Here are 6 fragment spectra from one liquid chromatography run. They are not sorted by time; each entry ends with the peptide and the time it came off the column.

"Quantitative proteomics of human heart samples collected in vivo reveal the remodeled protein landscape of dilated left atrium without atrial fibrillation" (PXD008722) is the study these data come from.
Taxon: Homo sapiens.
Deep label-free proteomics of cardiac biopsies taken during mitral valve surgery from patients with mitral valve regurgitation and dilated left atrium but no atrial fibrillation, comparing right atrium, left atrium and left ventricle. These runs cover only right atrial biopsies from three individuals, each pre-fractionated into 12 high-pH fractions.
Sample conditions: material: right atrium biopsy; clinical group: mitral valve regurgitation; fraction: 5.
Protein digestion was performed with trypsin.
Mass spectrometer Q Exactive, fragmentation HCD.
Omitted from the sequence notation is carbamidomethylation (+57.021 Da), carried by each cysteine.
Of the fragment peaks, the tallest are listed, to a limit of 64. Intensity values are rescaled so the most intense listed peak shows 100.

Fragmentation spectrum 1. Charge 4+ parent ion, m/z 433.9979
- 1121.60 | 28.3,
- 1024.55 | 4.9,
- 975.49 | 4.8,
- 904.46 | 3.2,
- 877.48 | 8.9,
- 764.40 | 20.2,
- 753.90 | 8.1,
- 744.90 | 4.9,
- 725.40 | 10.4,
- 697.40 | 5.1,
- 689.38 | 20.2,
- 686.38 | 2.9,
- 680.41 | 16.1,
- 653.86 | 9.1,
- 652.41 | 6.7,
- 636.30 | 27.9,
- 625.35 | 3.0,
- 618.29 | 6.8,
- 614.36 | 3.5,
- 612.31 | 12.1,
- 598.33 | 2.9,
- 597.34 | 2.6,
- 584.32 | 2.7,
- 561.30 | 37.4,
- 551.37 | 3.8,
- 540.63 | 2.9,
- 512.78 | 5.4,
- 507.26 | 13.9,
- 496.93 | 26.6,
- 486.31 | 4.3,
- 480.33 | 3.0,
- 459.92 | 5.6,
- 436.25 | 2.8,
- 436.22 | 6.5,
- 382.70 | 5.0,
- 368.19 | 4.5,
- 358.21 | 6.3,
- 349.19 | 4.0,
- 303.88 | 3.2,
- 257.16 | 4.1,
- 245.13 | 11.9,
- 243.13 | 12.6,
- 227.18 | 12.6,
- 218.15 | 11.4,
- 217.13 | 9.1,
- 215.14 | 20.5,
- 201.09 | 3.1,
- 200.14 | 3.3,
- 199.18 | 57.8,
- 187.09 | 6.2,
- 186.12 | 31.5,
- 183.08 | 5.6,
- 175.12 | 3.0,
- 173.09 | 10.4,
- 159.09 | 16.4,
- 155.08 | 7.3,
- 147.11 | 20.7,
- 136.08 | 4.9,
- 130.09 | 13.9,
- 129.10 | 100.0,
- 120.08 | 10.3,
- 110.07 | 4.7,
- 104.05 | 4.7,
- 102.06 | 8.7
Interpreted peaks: y1 147.11, y2 218.15, y3 349.19, y4 436.22, y5 507.26, y6 636.30, y7 764.40, y7(2+) 382.70, y8 877.48, y9 1024.55, y9(2+) 512.78, y10 1121.60, y10(2+) 561.30, y11(2+) 625.35, y12(2+) 653.86, y13(2+) 689.38, y13(3+) 459.92, y14(2+) 753.90, y15(3+) 540.63, b2 227.18, y1-H2O 129.10, y1-NH3 130.09, y2-H2O 200.14, y5-H2O(2+) 245.13, y6-H2O 618.29, y14-H2O(2+) 744.90, a2 199.18, internal-EA-CO 173.09, internal-EA-H2O 183.08, internal-GK 186.12, internal-EA 201.09, internal-LE-CO 215.14, internal-LE 243.13, internal-AGK 257.16, internal-PFI 358.21, internal-KPFI 486.31, internal-PFIKEA 686.38, imm. E 102.06, imm. M 104.05, imm. F 120.08
Matches: {"LLEAGKPFIKEASMAK": 0.99}
RT (min): 33.8

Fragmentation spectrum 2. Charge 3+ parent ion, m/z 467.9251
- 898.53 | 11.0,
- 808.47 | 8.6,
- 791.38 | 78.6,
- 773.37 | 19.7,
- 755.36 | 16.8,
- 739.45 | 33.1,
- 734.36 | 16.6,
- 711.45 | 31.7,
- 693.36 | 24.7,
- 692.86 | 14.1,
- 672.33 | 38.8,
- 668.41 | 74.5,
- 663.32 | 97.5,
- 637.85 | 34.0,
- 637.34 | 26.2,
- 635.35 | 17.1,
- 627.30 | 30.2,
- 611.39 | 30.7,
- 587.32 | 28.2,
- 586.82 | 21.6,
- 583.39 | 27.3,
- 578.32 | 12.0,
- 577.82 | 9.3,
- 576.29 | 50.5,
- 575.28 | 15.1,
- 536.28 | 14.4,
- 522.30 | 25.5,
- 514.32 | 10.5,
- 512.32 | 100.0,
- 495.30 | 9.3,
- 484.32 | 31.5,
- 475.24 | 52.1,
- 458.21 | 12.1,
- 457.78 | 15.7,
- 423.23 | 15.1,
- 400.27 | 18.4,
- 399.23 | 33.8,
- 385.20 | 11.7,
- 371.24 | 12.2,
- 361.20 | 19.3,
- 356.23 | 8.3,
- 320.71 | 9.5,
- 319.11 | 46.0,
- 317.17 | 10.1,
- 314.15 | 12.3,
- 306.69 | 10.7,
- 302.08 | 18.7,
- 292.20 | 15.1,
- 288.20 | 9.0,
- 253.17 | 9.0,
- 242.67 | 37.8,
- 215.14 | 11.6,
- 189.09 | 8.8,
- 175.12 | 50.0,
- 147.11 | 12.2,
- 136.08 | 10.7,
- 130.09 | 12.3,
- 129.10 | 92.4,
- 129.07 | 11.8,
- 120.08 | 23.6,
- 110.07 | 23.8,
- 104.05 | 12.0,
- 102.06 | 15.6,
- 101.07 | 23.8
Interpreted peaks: y1 175.12, y2 361.20, y3 475.24, y4 576.29, y5 663.32, y6 734.36, y7 791.38, b3 399.23, b4 512.32, b5 611.39, b6 668.41, b7 739.45, y3-NH3 458.21, y7-H2O 773.37, b2-NH3 253.17, b8-H2O 808.47, a3 371.24, a4 484.32, a5 583.39, a7 711.45, internal-GA-CO 101.07, internal-GA 129.07, internal-ST 189.09, imm. E 102.06
Matches: {"LREIVGASTNWR": 0.99}
Further peaks fit a co-eluting peptide: GIHVEVPPAEAER [z=3] - b5 536.28, y5 575.28, b6 635.35, y6 672.33
RT (min): 30.0

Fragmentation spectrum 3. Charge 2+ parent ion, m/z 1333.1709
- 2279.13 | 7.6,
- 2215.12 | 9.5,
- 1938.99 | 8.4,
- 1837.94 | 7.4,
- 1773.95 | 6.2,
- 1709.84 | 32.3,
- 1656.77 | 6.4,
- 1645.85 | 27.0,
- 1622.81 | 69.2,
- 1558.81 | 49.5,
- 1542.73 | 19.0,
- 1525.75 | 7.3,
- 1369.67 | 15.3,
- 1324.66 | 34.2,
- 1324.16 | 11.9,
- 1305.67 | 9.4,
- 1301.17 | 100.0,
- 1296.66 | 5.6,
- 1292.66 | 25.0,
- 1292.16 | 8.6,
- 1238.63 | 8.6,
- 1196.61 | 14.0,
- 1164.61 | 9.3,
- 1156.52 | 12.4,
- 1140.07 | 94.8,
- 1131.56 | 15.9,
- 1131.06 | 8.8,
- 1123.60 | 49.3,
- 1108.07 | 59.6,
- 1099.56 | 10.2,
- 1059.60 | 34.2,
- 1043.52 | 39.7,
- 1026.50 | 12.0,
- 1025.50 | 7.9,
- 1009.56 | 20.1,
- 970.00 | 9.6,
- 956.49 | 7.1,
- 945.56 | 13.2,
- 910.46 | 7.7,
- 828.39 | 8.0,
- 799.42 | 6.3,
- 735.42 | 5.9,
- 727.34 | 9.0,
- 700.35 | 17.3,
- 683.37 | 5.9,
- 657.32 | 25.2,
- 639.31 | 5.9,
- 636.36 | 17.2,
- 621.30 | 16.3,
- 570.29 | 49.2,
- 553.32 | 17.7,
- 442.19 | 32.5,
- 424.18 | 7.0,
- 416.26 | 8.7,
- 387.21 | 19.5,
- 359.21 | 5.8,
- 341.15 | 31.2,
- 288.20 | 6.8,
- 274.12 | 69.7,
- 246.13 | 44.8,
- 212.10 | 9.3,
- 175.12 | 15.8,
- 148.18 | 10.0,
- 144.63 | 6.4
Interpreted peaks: y1 175.12, y2 288.20, y3 416.26, y4 553.32, y5 700.35, y6 799.42, y8 1009.56, y9 1123.60, y10 1238.63, y11 1369.67, y13 1525.75, y14 1622.81, y15 1709.84, y16 1837.94, y17 1938.99, y17(2+) 970.00, y20 2279.13, y20(2+) 1140.07, y21(2+) 1196.61, b2 274.12, b3 387.21, b6 727.34, b7 828.39, b8 956.49, b9 1043.52, b12 1296.66, b14 1542.73, b15 1656.77, y5-CH4SO 636.36, y6-CH4SO 735.42, y8-CH4SO 945.56, y9-CH4SO 1059.60, y11-CH4SO 1305.67, y14-CH4SO 1558.81, y15-CH4SO 1645.85, y16-CH4SO 1773.95, y16-H2O(2+) 910.46, y20-CH4SO 2215.12, y20-CH4SO(2+) 1108.07, y20-H2O(2+) 1131.06, y20-NH3(2+) 1131.56, y21-CH4SO(2+) 1164.61, b9-H2O 1025.50, b9-NH3 1026.50, a2 246.13, a3 359.21, p-CH4SO(2+) 1301.17, p-H2O(2+) 1324.16, p-NH3(2+) 1324.66, internal-PN 212.10, internal-PNE 341.15, internal-PNET 442.19, internal-PNETK 570.29, internal-PNETKS 657.32
Matches: {"CIIPNETKSPGVMDNPLVM(ox)HQLR": 0.99}
RT (min): 43.3

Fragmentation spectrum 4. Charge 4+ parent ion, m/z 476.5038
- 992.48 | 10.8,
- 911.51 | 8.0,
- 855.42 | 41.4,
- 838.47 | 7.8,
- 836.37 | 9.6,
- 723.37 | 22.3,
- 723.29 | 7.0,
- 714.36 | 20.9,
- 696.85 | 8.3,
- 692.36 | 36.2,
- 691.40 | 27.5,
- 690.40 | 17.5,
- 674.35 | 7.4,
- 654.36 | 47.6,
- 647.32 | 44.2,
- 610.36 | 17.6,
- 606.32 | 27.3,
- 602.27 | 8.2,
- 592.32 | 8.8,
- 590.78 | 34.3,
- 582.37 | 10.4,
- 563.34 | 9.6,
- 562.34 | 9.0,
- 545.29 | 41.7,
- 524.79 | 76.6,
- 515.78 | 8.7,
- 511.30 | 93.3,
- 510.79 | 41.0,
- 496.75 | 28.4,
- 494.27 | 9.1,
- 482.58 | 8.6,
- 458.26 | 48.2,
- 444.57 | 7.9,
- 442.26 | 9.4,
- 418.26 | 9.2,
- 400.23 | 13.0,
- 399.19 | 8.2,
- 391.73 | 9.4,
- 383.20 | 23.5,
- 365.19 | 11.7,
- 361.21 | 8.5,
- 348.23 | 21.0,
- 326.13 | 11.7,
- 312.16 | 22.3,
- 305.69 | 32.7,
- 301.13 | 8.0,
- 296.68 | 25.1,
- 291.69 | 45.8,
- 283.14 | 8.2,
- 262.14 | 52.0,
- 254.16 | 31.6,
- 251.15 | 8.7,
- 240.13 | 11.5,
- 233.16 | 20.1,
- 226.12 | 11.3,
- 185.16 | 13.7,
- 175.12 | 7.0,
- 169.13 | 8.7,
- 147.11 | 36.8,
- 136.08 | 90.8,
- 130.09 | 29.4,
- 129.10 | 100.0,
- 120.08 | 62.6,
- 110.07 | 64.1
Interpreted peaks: y1 147.11, y2 262.14, y3 361.21, y4 458.26, y5 545.29, y6 692.36, y7 855.42, y8 992.48, y8(2+) 496.75, y10(2+) 590.78, y11(2+) 647.32, y12(2+) 696.85, b2 254.16, b3 383.20, b4 511.30, b5 610.36, b5(2+) 305.69, b8 911.51, b9(2+) 524.79, b10(2+) 606.32, b12(2+) 723.37, b12(3+) 482.58, y1-H2O 129.10, y1-NH3 130.09, y6-H2O 674.35, b3-H2O 365.19, b4-NH3 494.27, b5-H2O(2+) 296.68, b9-H2O(2+) 515.78, b12-H2O(2+) 714.36, a5 582.37, internal-HY 301.13, internal-PVD 312.16, internal-GMH 326.13, internal-SPVD 399.19, imm. H 110.07, imm. F 120.08, imm. Y 136.08
Matches: {"RPEKVIGMHYFSPVDK": 0.99}
RT (min): 29.1

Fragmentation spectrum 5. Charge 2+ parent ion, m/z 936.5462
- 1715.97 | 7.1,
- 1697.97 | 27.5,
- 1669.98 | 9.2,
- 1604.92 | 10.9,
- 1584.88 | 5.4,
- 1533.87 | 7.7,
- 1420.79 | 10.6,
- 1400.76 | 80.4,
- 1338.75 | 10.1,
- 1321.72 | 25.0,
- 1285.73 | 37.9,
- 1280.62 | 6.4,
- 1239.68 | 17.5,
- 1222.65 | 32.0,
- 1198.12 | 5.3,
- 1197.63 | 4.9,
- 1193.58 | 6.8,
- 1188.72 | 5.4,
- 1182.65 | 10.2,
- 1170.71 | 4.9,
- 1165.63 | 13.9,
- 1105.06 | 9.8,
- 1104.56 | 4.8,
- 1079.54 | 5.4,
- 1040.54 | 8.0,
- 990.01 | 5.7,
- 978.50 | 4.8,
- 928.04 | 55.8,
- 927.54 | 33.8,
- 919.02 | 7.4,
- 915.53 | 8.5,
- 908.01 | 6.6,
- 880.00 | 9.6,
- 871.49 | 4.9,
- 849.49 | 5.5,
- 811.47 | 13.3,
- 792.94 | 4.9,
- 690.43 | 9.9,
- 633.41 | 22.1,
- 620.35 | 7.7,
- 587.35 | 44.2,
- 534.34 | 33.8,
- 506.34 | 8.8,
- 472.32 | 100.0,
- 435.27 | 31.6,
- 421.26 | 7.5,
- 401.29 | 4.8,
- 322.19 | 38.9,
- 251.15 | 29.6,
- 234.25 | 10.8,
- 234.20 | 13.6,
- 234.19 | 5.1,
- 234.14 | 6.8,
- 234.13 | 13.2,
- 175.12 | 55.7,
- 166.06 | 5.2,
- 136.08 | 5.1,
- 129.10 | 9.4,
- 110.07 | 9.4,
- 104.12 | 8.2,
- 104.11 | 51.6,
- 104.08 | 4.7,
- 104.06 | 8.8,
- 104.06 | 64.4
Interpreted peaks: y1 175.12, y3 401.29, y4 472.32, y5 587.35, y11 1182.65, y12 1239.68, y12(2+) 620.35, y13 1338.75, y16(2+) 811.47, y17(2+) 880.00, b2 251.15, b3 322.19, b4 435.27, b5 534.34, b6 633.41, b7 690.43, b12 1170.71, b13 1285.73, b14 1400.76, b16 1584.88, b16(2+) 792.94, b17 1697.97, b17(2+) 849.49, y11-NH3 1165.63, y12-NH3 1222.65, y13-NH3 1321.72, y14-NH3 1420.79, y15-NH3 1533.87, y16-NH3 1604.92, y17-NH3(2+) 871.49, a5 506.34, a17 1669.98, p-H2O(2+) 927.54, p-NH3(2+) 928.04, internal-HALV 421.26, imm. H 110.07
Matches: {"LHALVVGPGLGRDDALLR": 0.99}
RT (min): 43.4

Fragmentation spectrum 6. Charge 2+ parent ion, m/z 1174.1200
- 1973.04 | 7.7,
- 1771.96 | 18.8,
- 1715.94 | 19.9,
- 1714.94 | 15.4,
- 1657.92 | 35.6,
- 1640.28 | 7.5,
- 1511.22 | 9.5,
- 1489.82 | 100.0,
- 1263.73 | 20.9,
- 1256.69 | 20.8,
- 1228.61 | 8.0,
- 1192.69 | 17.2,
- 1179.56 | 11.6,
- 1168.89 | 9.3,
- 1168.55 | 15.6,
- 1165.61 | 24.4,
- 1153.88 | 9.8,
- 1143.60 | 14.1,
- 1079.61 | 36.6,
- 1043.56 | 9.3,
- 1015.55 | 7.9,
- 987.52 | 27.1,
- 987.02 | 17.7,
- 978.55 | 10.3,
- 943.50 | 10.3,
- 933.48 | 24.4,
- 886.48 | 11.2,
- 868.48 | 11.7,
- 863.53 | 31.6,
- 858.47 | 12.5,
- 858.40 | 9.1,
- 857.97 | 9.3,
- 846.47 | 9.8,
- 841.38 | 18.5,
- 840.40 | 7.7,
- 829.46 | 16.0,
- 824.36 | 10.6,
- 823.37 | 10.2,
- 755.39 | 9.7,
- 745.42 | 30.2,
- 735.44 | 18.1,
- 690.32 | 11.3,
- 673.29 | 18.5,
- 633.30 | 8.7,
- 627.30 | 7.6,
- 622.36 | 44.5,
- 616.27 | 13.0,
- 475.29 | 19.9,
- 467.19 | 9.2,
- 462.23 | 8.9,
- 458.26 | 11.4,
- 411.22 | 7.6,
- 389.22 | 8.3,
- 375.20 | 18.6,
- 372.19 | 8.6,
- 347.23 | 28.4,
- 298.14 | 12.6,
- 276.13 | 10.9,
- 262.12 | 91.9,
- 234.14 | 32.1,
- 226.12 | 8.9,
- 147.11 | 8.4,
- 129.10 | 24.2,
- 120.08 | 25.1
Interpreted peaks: y1 147.11, y2 234.14, y3 347.23, y4 475.29, y5 622.36, y6 735.44, y7 863.53, y8 978.55, y9 1079.61, y10 1192.69, y11 1263.73, y13 1489.82, y13(2+) 745.42, y15 1657.92, y15(2+) 829.46, y16 1714.94, y16(2+) 857.97, y17 1771.96, y17(2+) 886.48, y18(2+) 943.50, y19 1973.04, y19(2+) 987.02, y20(2+) 1043.56, b2 262.12, b3 375.20, b4 462.23, b6 633.30, b7 690.32, b9 858.40, y1-H2O 129.10, y4-NH3 458.26, b6-NH3 616.27, b7-NH3 673.29, b9-H2O 840.40, b9-NH3 841.38, p-NH3(2+) 1165.61, internal-GPA 226.12, internal-FQ 276.13, internal-APE 298.14, internal-ISNG 372.19, internal-IFQ 389.22, internal-PEAI 411.22, internal-PEAITD 627.30, imm. F 120.08, y16(2+) 13C 858.47, y19(2+) 13C 987.52, y16 13C 1715.94
Matches: {"FNISNGGPAPEAITDKIFQISK": 0.99}
RT (min): 53.4